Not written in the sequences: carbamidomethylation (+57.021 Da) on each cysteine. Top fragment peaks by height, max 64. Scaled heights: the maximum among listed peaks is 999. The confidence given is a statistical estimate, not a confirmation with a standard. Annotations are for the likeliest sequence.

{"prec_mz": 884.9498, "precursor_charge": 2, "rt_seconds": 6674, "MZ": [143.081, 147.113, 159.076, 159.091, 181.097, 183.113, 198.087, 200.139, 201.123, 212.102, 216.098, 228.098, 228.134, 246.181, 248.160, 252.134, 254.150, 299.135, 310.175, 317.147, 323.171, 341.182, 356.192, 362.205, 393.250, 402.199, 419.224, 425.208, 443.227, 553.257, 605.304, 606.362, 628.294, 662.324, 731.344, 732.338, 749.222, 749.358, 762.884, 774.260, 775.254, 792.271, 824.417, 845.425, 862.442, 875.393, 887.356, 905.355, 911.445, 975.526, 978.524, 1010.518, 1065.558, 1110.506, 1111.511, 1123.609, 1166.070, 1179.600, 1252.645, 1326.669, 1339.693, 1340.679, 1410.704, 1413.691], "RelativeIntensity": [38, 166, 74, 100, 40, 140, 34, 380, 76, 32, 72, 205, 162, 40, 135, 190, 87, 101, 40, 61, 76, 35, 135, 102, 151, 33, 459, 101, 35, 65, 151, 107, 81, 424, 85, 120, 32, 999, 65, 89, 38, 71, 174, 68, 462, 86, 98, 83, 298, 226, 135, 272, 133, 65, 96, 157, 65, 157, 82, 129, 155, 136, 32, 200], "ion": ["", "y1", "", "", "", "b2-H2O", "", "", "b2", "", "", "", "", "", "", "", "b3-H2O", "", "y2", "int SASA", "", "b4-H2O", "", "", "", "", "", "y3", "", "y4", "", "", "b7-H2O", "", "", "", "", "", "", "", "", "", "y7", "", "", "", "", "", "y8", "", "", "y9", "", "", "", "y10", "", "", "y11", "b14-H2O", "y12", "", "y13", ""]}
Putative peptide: ISASASEIVSGTLQDYK (99%)
Modifications: none
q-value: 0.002
Observed mass: 1767.885 Da

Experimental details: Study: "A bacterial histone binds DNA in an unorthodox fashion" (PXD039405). Recorded for this sample: organism: Bdellovibrio bacteriovorus; material: cells; extract: whole cell extract; method: Q Exactive, HCD, 120 min gradient. Proteolytic enzyme: trypsin. The experiment used HCD for fragmentation.